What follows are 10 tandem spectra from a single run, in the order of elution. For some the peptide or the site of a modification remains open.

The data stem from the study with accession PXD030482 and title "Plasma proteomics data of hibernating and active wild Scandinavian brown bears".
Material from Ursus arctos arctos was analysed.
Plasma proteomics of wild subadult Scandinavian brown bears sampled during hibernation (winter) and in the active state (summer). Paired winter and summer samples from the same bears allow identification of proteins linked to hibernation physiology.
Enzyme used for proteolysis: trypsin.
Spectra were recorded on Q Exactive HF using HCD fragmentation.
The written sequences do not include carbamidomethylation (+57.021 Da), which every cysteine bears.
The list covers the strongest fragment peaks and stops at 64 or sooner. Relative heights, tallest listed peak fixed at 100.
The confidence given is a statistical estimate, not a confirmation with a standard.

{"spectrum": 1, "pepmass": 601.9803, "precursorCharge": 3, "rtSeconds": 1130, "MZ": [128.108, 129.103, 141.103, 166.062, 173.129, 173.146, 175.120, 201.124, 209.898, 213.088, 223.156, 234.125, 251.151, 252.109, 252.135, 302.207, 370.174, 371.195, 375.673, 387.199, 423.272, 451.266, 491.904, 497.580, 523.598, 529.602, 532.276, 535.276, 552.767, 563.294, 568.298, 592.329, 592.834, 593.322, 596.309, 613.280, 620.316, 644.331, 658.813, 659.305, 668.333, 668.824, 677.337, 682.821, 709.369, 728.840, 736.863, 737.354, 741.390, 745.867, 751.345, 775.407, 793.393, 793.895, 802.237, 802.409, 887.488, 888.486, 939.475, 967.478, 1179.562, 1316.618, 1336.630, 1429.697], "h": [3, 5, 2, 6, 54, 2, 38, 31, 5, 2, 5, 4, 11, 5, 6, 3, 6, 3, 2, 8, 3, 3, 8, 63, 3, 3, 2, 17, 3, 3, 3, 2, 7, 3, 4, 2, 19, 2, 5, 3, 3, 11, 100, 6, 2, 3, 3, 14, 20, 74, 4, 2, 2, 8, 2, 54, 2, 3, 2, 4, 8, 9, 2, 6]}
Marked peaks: 173.129 (a2) | 175.120 (y1) | 201.124 (b2) | 213.088 (int. PD) | 223.156 (int. IH-28) | 251.151 (int. IH) | 252.109 (int. HN) | 370.174 (y3-17) | 371.195 (y7(2+)) | 387.199 (y3) | 423.272 (a4) | 451.266 (b4) | 497.580 (y13(3+)) | 532.276 (b9(2+)) | 535.276 (y14(3+)) | 563.294 (y10(2+)) | 568.298 (y15(3+)) | 596.309 (parent-17(3+)) | 620.316 (y11(2+)) | 644.331 (y6) | 668.333 (y12-18(2+)) | 668.824 (y12-17(2+)) | 677.337 (y12(2+)) | 709.369 (b13(2+)) | 736.863 (y13-18(2+)) | 737.354 (y13-17(2+)) | 741.390 (y7) | 745.867 (y13(2+)) | 793.393 (b7) | 793.895 (y14-17(2+)) | 802.409 (y14(2+)) | 1336.630 (y12-17)
What it could be:
1. TVIHNNNNRPSGIPDR	75%

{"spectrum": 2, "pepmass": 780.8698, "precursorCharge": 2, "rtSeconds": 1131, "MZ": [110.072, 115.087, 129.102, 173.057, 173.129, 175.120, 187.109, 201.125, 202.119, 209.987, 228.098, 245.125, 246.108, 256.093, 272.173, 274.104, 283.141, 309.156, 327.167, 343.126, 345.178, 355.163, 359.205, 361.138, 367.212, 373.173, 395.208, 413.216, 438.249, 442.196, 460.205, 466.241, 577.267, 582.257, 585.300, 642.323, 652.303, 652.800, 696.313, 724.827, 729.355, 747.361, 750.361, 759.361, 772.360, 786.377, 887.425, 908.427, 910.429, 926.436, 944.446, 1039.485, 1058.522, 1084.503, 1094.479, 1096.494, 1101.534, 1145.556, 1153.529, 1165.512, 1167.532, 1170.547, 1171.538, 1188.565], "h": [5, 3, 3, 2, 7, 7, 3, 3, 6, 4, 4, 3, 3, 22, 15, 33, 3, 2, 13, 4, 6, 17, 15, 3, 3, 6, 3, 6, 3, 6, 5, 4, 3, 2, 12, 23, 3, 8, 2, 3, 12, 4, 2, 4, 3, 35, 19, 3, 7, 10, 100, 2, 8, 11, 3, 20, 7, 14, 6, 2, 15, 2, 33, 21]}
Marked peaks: 173.057 (b2) | 173.129 (int. TV-28) | 175.120 (y1) | 187.109 (int. VS) | 201.125 (int. TV) | 245.125 (int. SR(cit)) | 246.108 (a3) | 256.093 (b3-18) | 272.173 (y2) | 274.104 (b3) | 345.178 (a4) | 355.163 (b4-18) | 359.205 (y3) | 373.173 (b4) | 442.196 (b5-18) | 460.205 (b5) | 585.300 (y5) | 642.323 (y6) | 729.355 (y7) | 772.360 (parent-17(2+)) | 786.377 (y8) | 887.425 (y9) | 926.436 (y10-18) | 944.446 (y10) | 1084.503 (y11-17) | 1101.534 (y11) | 1170.547 (y12-18) | 1171.538 (y12-17) | 1188.565 (y12)
What it could be:
1. GDTVSR(cit)GTGSGPESPR	90%
Calculated monoisotopic mass: 1559.7176 Da | Error: +4.8 ppm | Order taken from the database: G1-D2, P12-E13

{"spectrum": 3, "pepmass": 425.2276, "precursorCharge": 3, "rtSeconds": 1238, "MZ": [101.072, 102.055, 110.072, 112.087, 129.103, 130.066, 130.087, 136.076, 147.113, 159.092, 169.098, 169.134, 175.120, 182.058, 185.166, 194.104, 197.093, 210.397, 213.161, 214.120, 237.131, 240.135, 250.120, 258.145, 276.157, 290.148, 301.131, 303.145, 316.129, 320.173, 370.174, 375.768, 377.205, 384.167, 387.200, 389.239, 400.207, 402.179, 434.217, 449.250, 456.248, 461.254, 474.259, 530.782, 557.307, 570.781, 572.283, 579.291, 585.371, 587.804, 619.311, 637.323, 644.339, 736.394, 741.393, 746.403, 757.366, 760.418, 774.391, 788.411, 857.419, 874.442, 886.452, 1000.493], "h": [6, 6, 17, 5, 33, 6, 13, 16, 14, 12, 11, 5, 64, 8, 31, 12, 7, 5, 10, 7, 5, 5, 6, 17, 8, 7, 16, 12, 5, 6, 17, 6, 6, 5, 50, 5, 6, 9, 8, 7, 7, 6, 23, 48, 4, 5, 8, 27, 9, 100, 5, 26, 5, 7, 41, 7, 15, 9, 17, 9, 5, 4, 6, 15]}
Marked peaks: 112.087 (imm R-17) | 136.076 (imm Y) | 175.120 (y1) | 194.104 (y3(2+)) | 197.093 (b2-17) | 214.120 (b2) | 240.135 (int. SGI-18) | 258.145 (int. SGI) | 290.148 (y2) | 320.173 (int. YR) | 370.174 (y3-17) | 387.200 (y3) | 434.217 (int. NYR) | 449.250 (y8(2+)) | 530.782 (y9(2+)) | 557.307 (y5) | 579.291 (y10-17(2+)) | 587.804 (y10(2+)) | 644.339 (y6) | 741.393 (y7) | 746.403 (a7) | 757.366 (b7-17) | 774.391 (b7)
What it could be:
1. VNYRPSGIPDR	75%

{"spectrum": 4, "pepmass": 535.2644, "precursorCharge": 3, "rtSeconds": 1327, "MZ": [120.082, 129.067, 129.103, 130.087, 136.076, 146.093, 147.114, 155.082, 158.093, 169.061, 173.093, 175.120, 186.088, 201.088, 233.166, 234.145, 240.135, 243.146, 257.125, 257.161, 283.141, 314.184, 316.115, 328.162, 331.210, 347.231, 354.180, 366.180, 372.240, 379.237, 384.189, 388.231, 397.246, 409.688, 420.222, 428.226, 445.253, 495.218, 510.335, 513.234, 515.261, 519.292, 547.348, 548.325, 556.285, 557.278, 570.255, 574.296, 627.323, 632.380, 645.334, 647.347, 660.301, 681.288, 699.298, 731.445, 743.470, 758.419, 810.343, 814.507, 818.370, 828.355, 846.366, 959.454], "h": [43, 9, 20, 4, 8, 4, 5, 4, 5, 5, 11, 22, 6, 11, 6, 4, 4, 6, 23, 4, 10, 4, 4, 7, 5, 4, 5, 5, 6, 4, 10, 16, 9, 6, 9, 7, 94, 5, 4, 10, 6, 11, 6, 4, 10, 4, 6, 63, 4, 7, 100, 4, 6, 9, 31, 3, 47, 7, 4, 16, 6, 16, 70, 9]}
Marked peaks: 120.082 (imm F) | 158.093 (y1-17) | 173.093 (int. AE-28) | 175.120 (y1) | 201.088 (int. AE) | 257.161 (y2-17) | 283.141 (int. D(-h2o)GK) | 314.184 (y3-17) | 316.115 (int. EGE) | 331.210 (y3) | 366.180 (b4-18) | 384.189 (b4) | 388.231 (y4) | 428.226 (y5-17) | 445.253 (y5) | 495.218 (b5-18) | 513.234 (b5) | 556.285 (y6-18) | 570.255 (b6) | 574.296 (y6) | 627.323 (y7-18) | 645.334 (y7) | 681.288 (b7-18) | 699.298 (b7) | 758.419 (y8) | 818.370 (a8) | 828.355 (b8-18) | 846.366 (b8) | 959.454 (b9)
What it could be:
1. TD(-h2o)GKEGEFIAEGGGVR	50%
2. T(-h2o)DGKEGEFIAEGGGVR	35%
These differ only in where the modification sits.

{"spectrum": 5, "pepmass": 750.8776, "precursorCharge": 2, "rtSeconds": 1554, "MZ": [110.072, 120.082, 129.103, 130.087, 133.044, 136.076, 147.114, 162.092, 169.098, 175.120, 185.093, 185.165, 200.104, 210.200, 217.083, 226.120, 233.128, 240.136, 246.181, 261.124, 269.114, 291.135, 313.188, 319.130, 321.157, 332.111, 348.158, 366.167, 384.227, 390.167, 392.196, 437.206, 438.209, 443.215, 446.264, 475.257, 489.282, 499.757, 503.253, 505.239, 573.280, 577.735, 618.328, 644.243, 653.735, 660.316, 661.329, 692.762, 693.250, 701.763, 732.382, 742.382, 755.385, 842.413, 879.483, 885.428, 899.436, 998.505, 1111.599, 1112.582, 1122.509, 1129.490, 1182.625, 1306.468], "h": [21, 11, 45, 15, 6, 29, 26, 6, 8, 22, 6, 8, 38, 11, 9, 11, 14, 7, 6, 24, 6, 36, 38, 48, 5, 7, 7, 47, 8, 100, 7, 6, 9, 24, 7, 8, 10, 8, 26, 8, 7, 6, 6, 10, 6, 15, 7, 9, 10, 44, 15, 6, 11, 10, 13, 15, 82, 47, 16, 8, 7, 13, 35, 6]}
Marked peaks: 110.072 (imm H) | 136.076 (imm Y) | 162.092 (a1) | 175.120 (y1) | 217.083 (int. ES) | 291.135 (a2) | 319.130 (b2) | 390.167 (b3) | 475.257 (a4) | 489.282 (y4) | 499.757 (y9(2+)) | 503.253 (b4) | 618.328 (y5) | 755.385 (y6) | 842.413 (y7) | 899.436 (y8) | 998.505 (y9) | 1111.599 (y10) | 1182.625 (y11)
What it could be:
1. (+26)-YEALVGSHESNIR	80%

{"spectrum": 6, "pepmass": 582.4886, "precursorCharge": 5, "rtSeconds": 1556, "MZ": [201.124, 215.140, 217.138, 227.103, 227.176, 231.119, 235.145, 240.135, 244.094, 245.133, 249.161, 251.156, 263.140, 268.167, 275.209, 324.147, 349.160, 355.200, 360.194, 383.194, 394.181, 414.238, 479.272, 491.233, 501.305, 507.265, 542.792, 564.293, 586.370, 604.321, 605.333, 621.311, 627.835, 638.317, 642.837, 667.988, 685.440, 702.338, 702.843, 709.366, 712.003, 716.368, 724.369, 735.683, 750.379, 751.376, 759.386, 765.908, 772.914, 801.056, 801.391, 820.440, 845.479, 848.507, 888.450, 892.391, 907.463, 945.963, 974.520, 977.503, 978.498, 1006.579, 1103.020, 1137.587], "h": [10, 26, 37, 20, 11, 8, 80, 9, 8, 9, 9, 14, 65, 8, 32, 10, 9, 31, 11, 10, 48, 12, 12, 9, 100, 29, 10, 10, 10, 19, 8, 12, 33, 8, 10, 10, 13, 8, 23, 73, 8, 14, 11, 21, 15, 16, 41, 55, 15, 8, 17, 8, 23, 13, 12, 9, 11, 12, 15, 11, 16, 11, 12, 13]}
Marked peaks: 201.124 (int. TV) | 217.138 (int. ML-28) | 227.103 (int. PE) | 231.119 (int. VM) | 235.145 (a2) | 244.094 (int. DQ) | 245.133 (int. ML) | 251.156 (y4(2+)) | 263.140 (b2) | 268.167 (int. PVA) | 275.209 (y2) | 355.200 (int. PEK) | 383.194 (int. PVAD) | 394.181 (b3) | 414.238 (y8-18(2+)) | 479.272 (a4) | 501.305 (y4) | 507.265 (b4) | 604.321 (b5) | 712.003 (y18(3+)) | 735.683 (y19(3+)) | 801.056 (y21(3+)) | 801.391 (y21(3+) 13C) | 845.479 (y8) | 888.450 (y15(2+)) | 945.963 (y16(2+)) | 974.520 (y9) | 1103.020 (y19(2+)) | 1137.587 (y10)
What it could be:
1. YVMLPVADQDNCVKHYEGSTVPEKK at M+1	99%
Calculated monoisotopic mass: 2906.3943 Da | Order taken from the database: Y1-V2, D8-Q9, N11-H15, G18-V21, P22-E23

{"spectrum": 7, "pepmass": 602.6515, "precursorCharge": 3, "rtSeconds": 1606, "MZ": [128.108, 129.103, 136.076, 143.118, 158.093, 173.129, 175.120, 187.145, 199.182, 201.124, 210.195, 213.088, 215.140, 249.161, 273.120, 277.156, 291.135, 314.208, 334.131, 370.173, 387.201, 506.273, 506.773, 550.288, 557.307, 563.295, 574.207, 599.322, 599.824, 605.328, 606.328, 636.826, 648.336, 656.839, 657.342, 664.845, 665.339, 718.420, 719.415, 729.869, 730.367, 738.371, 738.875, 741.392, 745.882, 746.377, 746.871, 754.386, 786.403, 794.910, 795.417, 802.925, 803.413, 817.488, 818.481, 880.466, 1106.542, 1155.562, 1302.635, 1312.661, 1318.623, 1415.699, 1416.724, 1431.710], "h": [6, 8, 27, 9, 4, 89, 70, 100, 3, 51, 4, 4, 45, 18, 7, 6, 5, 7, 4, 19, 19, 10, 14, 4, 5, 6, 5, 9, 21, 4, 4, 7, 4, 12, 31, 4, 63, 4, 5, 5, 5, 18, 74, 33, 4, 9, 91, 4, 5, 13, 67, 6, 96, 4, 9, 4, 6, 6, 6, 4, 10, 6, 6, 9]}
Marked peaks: 136.076 (imm Y) | 158.093 (y1-17) | 173.129 (a2) | 175.120 (y1) | 201.124 (b2) | 213.088 (int. PD) | 249.161 (int. IY-28) | 273.120 (y2-17) | 277.156 (int. IY) | 314.208 (b3) | 370.173 (y3-17) | 387.201 (y3) | 506.273 (y9(2+)) | 557.307 (y5) | 636.826 (y11(2+)) | 648.336 (b6) | 665.339 (y12(2+)) | 741.392 (y7) | 746.871 (y13(2+)) | 803.413 (y14(2+)) | 880.466 (y8-17)
What it could be:
1. TVIYGNFNRPSGIPDR	75%

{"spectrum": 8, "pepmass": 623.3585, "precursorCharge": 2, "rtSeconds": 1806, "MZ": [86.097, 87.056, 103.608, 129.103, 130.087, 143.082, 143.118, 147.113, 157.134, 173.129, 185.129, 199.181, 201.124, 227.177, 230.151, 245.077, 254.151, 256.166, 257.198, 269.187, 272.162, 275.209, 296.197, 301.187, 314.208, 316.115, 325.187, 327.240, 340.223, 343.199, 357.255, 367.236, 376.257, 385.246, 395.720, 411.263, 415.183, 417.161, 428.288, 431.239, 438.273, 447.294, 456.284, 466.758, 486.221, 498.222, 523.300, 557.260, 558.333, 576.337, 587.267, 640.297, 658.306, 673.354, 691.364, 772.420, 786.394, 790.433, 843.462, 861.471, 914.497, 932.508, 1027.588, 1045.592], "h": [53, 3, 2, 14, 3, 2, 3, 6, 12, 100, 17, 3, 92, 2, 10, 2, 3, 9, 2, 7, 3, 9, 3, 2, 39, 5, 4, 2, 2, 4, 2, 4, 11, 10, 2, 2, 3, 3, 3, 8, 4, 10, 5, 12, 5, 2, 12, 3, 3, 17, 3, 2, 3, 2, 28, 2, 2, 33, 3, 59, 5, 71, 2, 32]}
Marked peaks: 86.097 (imm L/I) | 129.103 (y1-18) | 130.087 (y1-17) | 143.082 (int. AA) | 147.113 (y1) | 157.134 (int. LA-28) | 173.129 (a2) | 185.129 (int. LA) | 199.181 (int. LL-28) | 201.124 (b2) | 227.177 (int. LL) | 230.151 (int. TK) | 245.077 (int. DE) | 256.166 (int. LAA) | 257.198 (y2-18) | 275.209 (y2) | 296.197 (b3-18) | 301.187 (int. ATK) | 314.208 (b3) | 316.115 (int. DEA) | 367.236 (b4-18) | 376.257 (y3) | 385.246 (b4) | 395.720 (y7(2+)) | 415.183 (int. AVDE) | 417.161 (int. DEAT) | 428.288 (a5) | 431.239 (y8(2+)) | 438.273 (b5-18) | 447.294 (y4) | 456.284 (b5) | 466.758 (y9(2+)) | 523.300 (y10(2+)) | 576.337 (y5) | 673.354 (y6-18) | 691.364 (y6) | 772.420 (y7-18) | 790.433 (y7) | 843.462 (y8-18) | 861.471 (y8) | 914.497 (y9-18) | 932.508 (y9) | 1027.588 (y10-18) | 1045.592 (y10)
What it could be:
1. SLLAAVDEATKK	99%
Calculated monoisotopic mass: 1244.6976 Da | Error: +3.9 ppm | Termini: one end was not made by the enzyme | Order taken from the database: S1-L2

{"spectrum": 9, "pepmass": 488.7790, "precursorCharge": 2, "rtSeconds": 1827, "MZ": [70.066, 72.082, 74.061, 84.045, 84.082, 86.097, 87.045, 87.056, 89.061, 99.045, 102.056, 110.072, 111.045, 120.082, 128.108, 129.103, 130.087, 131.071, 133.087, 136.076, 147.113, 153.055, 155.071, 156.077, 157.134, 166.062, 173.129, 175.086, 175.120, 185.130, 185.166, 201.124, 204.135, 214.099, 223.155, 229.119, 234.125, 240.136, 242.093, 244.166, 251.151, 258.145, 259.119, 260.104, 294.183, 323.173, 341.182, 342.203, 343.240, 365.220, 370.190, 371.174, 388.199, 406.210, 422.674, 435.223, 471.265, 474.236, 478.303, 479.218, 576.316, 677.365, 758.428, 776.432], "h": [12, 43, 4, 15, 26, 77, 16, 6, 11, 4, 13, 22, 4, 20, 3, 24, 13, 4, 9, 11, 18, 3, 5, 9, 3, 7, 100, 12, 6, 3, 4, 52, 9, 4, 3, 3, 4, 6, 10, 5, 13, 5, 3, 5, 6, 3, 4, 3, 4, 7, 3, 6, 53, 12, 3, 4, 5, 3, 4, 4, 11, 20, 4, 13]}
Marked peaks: 72.082 (imm V) | 74.061 (imm T) | 84.082 (imm K-17) | 86.097 (imm L/I) | 129.103 (y1-18) | 130.087 (y1-17) | 147.113 (y1) | 173.129 (a2) | 201.124 (b2) | 204.135 (y2) | 240.136 (int. VTG-18) | 258.145 (int. VTG) | 260.104 (int. W(ox)G) | 388.199 (y3-18) | 406.210 (y3) | 474.236 (int. TGLW(ox)) | 576.316 (y5) | 677.365 (y6) | 758.428 (y7-18) | 776.432 (y7)
What it could be:
1. SLVTGLW(ox)GK	90%
Calculated monoisotopic mass: 975.5389 Da | Error: +4.6 ppm | Order taken from the database: S1-L2, G5-L6

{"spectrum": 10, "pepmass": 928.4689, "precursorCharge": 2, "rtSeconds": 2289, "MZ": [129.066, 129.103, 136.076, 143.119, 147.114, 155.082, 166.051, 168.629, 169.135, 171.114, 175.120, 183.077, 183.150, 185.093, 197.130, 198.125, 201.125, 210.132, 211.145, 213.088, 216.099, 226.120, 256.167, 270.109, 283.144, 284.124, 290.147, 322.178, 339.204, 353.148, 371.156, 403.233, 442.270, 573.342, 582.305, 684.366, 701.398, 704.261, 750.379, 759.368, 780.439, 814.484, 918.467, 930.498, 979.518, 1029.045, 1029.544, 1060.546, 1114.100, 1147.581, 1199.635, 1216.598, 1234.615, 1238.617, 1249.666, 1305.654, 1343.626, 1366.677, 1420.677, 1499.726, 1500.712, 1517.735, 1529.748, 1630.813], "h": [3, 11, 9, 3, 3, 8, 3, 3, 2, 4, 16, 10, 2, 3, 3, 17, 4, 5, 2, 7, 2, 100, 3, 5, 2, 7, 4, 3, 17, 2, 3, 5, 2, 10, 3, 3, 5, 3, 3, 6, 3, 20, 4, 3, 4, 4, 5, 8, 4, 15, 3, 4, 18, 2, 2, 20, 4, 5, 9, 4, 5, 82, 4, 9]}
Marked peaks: 143.119 (int. GL-28) | 171.114 (int. GL) | 175.120 (y1) | 183.150 (int. LP-28) | 185.093 (int. PD-28) | 198.125 (a2) | 211.145 (int. LP) | 213.088 (int. PD) | 226.120 (b2) | 284.124 (int. PDA) | 290.147 (y2) | 322.178 (b3-17) | 339.204 (b3) | 371.156 (int. PDAS) | 403.233 (y3) | 573.342 (y5) | 684.366 (y6-17) | 701.398 (y6) | 759.368 (y14(2+)) | 814.484 (y7) | 1060.546 (y9) | 1147.581 (y10) | 1216.598 (y11-18) | 1234.615 (y11) | 1305.654 (y12) | 1420.677 (y13) | 1499.726 (y14-18) | 1500.712 (y14-17) | 1517.735 (y14) | 1630.813 (y15)
What it could be:
1. (+26)-AQLPDASSMDLQGLIDR	85%
Calculated monoisotopic mass: 1854.9146 Da | Error: +4.7 ppm | Order taken from the database: A1-Q2, M9-D10, G13-L14